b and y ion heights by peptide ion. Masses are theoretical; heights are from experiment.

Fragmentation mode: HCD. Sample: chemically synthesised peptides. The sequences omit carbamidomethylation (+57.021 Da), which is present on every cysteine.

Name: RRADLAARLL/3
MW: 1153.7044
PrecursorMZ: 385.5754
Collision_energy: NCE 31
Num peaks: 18
132.102 80 y1
157.108 70 b2++
192.627 20 b3++
245.186 30 y2
250.140 999 b4++
306.682 40 b5++
342.201 130 b6++
377.720 100 b7++
386.240 200 y7++
401.287 40 y3
472.324 270 y4
499.274 20 b4
499.809 10 y9++
543.361 460 y5
656.445 360 y6
754.432 30 b7
771.472 30 y7
842.509 20 y8

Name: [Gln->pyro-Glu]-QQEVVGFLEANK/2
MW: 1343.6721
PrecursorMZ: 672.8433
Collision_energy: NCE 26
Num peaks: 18
147.113 40 y1
240.098 230 b2
261.156 70 y2
332.193 100 y3
369.140 679 b3
439.243 10 y8++
461.235 120 y4
468.209 679 b4
567.277 190 b5
574.320 190 y5
617.327 10 y11++
624.299 120 b6
721.388 100 y6
771.367 40 b7
778.409 999 y7
877.478 609 y8
976.546 70 y9
1105.589 20 y10

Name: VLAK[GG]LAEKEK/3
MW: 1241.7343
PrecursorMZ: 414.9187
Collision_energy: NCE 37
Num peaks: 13
147.113 340 y1
213.160 290 b2
276.155 370 y2
284.197 20 b3
302.669 10 y5++
404.250 539 y3
480.280 220 y7++
515.798 170 y8++
533.293 350 y4
604.330 869 y5
717.414 999 y6
959.552 100 y7
1030.589 70 y8

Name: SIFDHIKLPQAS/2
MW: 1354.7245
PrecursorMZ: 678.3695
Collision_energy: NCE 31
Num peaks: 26
177.087 90 y2
201.123 380 b2
305.146 80 y3
348.192 40 b3
402.198 999 y4
447.264 220 y8++
463.219 50 b4
477.774 50 b8++
504.777 120 y9++
515.282 150 y5
526.300 130 b9++
578.311 460 y10++
590.330 330 b10++
600.278 370 b5
625.848 470 b11++
634.854 100 y11++
643.377 290 y6
713.362 360 b6
756.461 180 y7
841.457 190 b7
893.520 130 y8
954.541 420 b8
1008.547 90 y9
1051.594 40 b9
1155.616 100 y10
1179.652 30 b10

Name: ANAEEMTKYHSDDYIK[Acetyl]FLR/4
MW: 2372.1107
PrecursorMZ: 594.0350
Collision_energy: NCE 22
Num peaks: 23
175.119 50 y1
186.087 120 b2
218.139 60 y3++
257.124 20 b3
288.203 100 y2
303.192 220 y4++
359.734 130 y5++
386.167 10 b4
435.271 589 y3
498.205 10 b13+++
590.254 20 b15+++
605.377 919 y4
646.956 120 b16+++
663.324 20 y15+++
706.338 100 y16+++
718.461 50 y5
730.018 769 y17+++
746.804 230 b13++
747.298 130 b7
768.032 240 y18+++
828.336 999 b14++
884.878 360 b15++
969.931 100 b16++

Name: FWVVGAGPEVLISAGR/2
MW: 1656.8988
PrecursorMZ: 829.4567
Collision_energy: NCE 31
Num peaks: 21
175.119 30 y1
232.140 40 y2
303.178 30 y3
334.155 929 b2
390.210 110 y4
433.223 300 b3
471.274 30 y9++
503.294 80 y5
532.292 20 b4
589.313 20 b5
613.349 20 y13++
616.378 100 y6
660.350 30 b6
715.446 70 y7
717.372 20 b7
941.541 300 y9
998.563 589 y10
1069.600 260 y11
1126.621 999 y12
1225.690 689 y13
1324.758 310 y14

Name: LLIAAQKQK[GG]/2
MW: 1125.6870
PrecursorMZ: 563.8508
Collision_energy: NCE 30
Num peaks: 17
227.175 999 b2
261.156 130 y1
340.259 200 b3
358.706 60 y5++
389.214 130 y2
394.225 60 y6++
411.297 60 b4
450.767 220 y7++
482.334 20 b5
507.309 50 y8++
517.309 260 y3
645.368 200 y4
716.405 589 y5
787.442 919 y6
866.546 40 b8
900.526 529 y7
1013.610 40 y8

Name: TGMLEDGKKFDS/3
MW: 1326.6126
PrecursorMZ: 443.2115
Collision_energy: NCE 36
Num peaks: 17
106.050 290 y1
159.076 519 b2
221.077 200 y2
290.117 170 b3
341.182 260 y6++
368.145 60 y3
398.695 140 y7++
463.217 180 y8++
496.240 999 y4
519.759 430 y9++
585.279 90 y10++
613.790 100 y11++
624.335 210 y5
681.357 609 y6
796.384 699 y7
925.426 629 y8
1038.510 280 y9